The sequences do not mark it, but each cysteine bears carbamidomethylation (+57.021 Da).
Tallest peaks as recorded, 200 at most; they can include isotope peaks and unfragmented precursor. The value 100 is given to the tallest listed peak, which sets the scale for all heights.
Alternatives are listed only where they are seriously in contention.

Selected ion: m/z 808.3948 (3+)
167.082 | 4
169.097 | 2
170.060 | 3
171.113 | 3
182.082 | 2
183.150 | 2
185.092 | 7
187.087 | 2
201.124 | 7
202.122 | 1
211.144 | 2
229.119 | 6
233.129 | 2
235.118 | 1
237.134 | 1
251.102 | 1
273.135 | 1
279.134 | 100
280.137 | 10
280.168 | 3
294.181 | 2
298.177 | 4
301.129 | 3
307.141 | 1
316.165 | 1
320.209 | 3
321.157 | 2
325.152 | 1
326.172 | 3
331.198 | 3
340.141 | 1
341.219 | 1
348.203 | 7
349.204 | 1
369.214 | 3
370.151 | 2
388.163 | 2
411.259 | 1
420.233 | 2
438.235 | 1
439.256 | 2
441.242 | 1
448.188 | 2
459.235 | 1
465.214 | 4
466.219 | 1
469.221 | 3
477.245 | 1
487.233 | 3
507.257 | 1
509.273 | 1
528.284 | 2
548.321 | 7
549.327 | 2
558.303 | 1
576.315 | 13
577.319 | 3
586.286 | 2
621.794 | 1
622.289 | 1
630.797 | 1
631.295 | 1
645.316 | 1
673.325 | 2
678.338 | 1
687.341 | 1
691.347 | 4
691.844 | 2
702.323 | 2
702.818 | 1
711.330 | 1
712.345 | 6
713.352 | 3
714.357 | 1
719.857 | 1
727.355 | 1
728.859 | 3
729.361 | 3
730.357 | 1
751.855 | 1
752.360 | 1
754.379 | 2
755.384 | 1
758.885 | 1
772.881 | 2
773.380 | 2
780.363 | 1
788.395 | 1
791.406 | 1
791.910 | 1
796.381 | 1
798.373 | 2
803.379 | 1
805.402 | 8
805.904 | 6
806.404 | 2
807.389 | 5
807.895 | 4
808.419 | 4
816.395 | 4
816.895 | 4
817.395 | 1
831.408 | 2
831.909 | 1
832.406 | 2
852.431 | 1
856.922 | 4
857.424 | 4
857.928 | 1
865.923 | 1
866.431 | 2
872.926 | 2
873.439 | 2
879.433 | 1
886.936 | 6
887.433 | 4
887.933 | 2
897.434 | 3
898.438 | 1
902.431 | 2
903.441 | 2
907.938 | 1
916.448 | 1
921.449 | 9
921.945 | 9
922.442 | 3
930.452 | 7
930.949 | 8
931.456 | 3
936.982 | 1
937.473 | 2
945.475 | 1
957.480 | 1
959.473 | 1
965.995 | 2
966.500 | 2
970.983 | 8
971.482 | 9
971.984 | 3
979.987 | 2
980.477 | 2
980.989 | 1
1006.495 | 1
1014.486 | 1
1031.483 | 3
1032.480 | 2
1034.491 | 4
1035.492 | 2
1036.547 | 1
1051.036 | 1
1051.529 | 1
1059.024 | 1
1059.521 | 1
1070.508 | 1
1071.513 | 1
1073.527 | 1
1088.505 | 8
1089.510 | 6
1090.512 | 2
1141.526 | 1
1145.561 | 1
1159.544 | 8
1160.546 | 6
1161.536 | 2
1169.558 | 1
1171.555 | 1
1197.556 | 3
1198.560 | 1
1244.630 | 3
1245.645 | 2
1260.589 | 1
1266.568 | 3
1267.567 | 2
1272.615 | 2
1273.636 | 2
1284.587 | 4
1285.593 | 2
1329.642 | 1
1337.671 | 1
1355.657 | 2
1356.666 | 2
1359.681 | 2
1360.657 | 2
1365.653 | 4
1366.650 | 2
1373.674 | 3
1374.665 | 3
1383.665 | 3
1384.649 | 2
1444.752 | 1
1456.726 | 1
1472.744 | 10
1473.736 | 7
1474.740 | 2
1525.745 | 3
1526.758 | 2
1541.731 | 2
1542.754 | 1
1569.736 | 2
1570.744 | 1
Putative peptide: VEPLHPDQDQTLVHYSVWPY
Reliability: 99%
Runners-up: none
Modified residues: none; Formula: C113H159N27O33; Calculated mass: 2422.1594 Da; Precursor mass error: +1.3 ppm; Matched intensity: 55%; Bonds covered: 17 of 19; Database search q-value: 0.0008; Precursor neutral mass: 2422.163 Da; Peptide ends: one end was not made by the enzyme; Order taken from the database: V1-E2, P6-D7
Fragment annotation:
y(1): 182.082
internal PL-CO: 183.150
a(2): 201.124
internal PL: 211.144
b(2): 229.119
internal HP: 235.118
internal VH: 237.134
internal YS: 251.102
internal HY-CO: 273.135
y(2): 279.134
y(2) isotope: 280.137
a(3): 298.177
internal HY: 301.129
b(3): 326.172
internal PLH: 348.203
internal PLH isotope: 349.204
internal HYS-H2O: 370.151
internal HYS: 388.163
a(4): 411.259
b(4): 439.256
y(3): 465.214
y(3) isotope: 466.219
internal EPLH: 477.245
internal VHYS: 487.233
a(5): 548.321
a(5) isotope: 549.327
b(5)-H2O: 558.303
b(5): 576.315
b(5) isotope: 577.319
b(11)-H2O++: 621.794
b(11)++: 630.797
b(11)++ isotope: 631.295
b(12)-H2O++: 678.338
b(12)++: 687.341
b(7): 788.395
b(14)++: 805.402
b(14)++ isotope: 805.904
b(14)++ 2nd isotope: 806.404
b(15)++: 886.936
b(15)++ isotope: 887.433
b(15)++ 2nd isotope: 887.933
b(8): 916.448
b(16)-H2O++: 921.449
b(16)-H2O++ isotope: 921.945
b(16)-H2O++ 2nd isotope: 922.442
b(16)++: 930.452
b(16)++ isotope: 930.949
b(16)++ 2nd isotope: 931.456
b(17)-H2O++: 970.983
b(17)-H2O++ isotope: 971.482
b(17)-H2O++ 2nd isotope: 971.984
b(17)++: 979.987
b(9): 1031.483
b(9) isotope: 1032.480
b(10)-H2O: 1141.526
b(10): 1159.544
b(10) isotope: 1160.546
b(11): 1260.589
b(12)-H2O: 1355.657
b(12)-H2O isotope: 1356.666
b(12): 1373.674
a(13): 1444.752
b(13): 1472.744
b(13) isotope: 1473.736
b(13) 2nd isotope: 1474.740

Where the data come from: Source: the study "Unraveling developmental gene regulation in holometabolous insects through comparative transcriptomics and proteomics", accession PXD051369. This one is from Bombyx mori. Recorded for this sample: material: whole animal; time: egg, freshly laid (white); stage: egg. Enzyme used for proteolysis: trypsin. Fragment spectra were generated by HCD and measured on Orbitrap Exploris 480.